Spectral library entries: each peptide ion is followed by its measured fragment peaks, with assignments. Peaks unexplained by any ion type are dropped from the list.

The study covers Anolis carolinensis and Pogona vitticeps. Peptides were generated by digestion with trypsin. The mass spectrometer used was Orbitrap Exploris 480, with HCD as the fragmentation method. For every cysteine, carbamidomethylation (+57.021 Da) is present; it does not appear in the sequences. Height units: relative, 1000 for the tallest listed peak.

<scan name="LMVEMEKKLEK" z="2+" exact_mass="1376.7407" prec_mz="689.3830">
<mz_array>217.138 245.133 1133.629 129.103 1034.554 567.319 632.837 905.512 645.430 517.338 147.114 453.264 861.413 1102.591 473.245</mz_array>
<intensity_array>1000 842 721 653 635 566 432 361 224 200 198 164 151 150 132</intensity_array>
<label>"a2" "b2" "y9" "y1-18" "y8" "y9^2+" "y10^2+" "y7" "y5" "y4" "y1" "y7^2+" "b7" "b9" "b4"</label>
</scan>
Estimated confidence: 99%

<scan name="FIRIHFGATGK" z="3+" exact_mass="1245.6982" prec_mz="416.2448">
<mz_array>120.081 667.407 129.103 433.243 436.252 204.135 110.072 130.087 550.322 334.206 580.312 147.114 471.773 305.183 513.290 233.166 550.812 639.409 493.781 376.221 530.350 205.098 359.184 407.741 186.124 502.356 871.487 112.087 173.093</mz_array>
<intensity_array>1000 423 297 295 231 231 188 172 169 168 164 143 143 135 107 104 92 90 65 58 56 54 51 51 50 45 43 38 25</intensity_array>
<label>"immonium F" "b5" "y1-18" "y5" "b7^2+" "y2" "immonium H" "y1-17" "y10^2+" "b5^2+" "y6" "y1" "b8^2+" "y3" "b9-18^2+" "a2" "b10^2+" "a5" "y9^2+" "y4" "b4" "internal-FG" "y7^2+" "b6^2+" "y2-18" "a4" "b7" "immonium R-17" "internal-AT"</label>
</scan>
Estimated confidence: 90%

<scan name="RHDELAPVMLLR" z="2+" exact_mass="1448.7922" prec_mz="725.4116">
<mz_array>716.888 1041.624 409.197 175.119 1293.708 1156.640 157.109 1049.516 716.391 722.352 169.098 912.577 1162.604 1275.701 141.102 918.483 638.338 197.128 538.240 271.178 112.088</mz_array>
<intensity_array>1000 382 369 285 223 222 202 151 138 138 134 125 118 115 112 97 95 85 81 79 77</intensity_array>
<label>"parent-17^2+" "y9" "b3" "y1" "y11" "y10" "y1-18" "b9" "parent-18^2+" "b6" "internal-AP" "y8" "b10" "b11" "internal-AP-28" "b8" "b11^2+" "internal-PV" "b4" "y2-17" "immonium R-17"</label>
</scan>
Estimated confidence: 90%

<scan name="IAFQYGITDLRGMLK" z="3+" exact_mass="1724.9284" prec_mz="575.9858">
<mz_array>120.081 157.134 933.523 689.368 633.847 1266.692 1103.621 185.129 276.136 771.418 552.320 129.103 147.113 717.455 806.927 359.228 832.471 191.119 688.871 136.076 697.874 1046.603 219.113 130.087 467.264 631.344 604.354 221.094 458.251</mz_array>
<intensity_array>1000 505 460 444 442 418 379 355 334 287 274 250 236 234 166 157 153 121 121 112 98 89 85 82 79 70 69 65 43</intensity_array>
<label>"immonium F" "a2" "y8" "y12-17^2+" "y11^2+" "y11" "y10" "b2" "internal-FQ" "y13^2+" "y10^2+" "y1-18" "y1" "y6" "y14^2+" "y6^2+" "y7" "internal-AF-28" "y12-18^2+" "immonium Y" "y12^2+" "y9" "internal-AF" "y1-17" "y8^2+" "b11-17^2+" "y5" "internal-YG" "y8-18^2+"</label>
</scan>
Estimated confidence: 99%